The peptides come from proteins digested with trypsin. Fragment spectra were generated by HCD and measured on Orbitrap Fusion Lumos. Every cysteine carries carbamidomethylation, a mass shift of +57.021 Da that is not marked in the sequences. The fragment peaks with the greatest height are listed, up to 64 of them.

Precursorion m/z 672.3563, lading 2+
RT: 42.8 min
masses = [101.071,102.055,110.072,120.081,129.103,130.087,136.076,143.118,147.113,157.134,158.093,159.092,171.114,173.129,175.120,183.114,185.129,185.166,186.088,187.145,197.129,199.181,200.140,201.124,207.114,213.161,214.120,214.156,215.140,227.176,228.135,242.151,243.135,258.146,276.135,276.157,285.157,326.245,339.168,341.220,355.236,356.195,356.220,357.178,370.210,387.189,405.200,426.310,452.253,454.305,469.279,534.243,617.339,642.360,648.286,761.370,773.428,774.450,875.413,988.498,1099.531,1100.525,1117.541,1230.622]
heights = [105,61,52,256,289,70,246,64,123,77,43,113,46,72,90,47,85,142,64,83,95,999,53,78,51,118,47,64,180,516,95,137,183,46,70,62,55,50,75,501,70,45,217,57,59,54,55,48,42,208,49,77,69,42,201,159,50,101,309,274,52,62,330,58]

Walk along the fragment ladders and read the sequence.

The precursor m/z of 672.3563 at charge 2+ translates to a neutral mass of 1342.698 Da.

The y ions, taken from the C-terminus, build up from water plus a proton (19.018):
y1 147.113: +128.095 = K
y2 276.157: +129.044 = E
y3 405.200: +129.043 = E
y4 534.243: +129.043 = E
y5 648.286: +114.043 = N
y6 761.370: +113.084 = L/I
y7 875.413: +114.043 = N
y8 988.498: +113.085 = L/I
y9 1117.541: +129.043 = E
y10 1230.622: +113.081 = L/I
Remainder from the last y ion to MH+: 113.08 = L/I

The b ladder begins at 1.007 (a proton) and is read from the N-terminus:
b2 227.176: +226.169 = perhaps L/I + L/I
b3 356.220: +129.044 = E

The sequence assigned to this spectrum is ILELNLNEEEK, and its computed mass is 1342.698 Da. The ladders do not distinguish L from I.

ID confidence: firm
Assigned peaks:
m/z 147.11: y1
m/z 276.16: y2
m/z 405.20: y3
m/z 534.24: y4
m/z 648.29: y5
m/z 761.37: y6
m/z 875.41: y7
m/z 988.50: y8
m/z 1117.54: y9
m/z 1230.62: y10
m/z 227.18: b2
m/z 356.22: b3
m/z 129.10: y1-H2O
m/z 130.09: y1-NH3
m/z 258.15: y2-H2O
m/z 387.19: y3-H2O
m/z 1099.53: y9-H2O
m/z 199.18: a2
m/z 200.14: internal LN-CO
m/z 215.14: internal LE-CO
m/z 228.14: internal LN
m/z 243.14: internal LE
m/z 339.17: internal ELN-H2O
m/z 341.22: internal LNL
m/z 357.18: internal ELN
m/z 102.06: imm. E
m/z 1100.53: y9-H2O 13C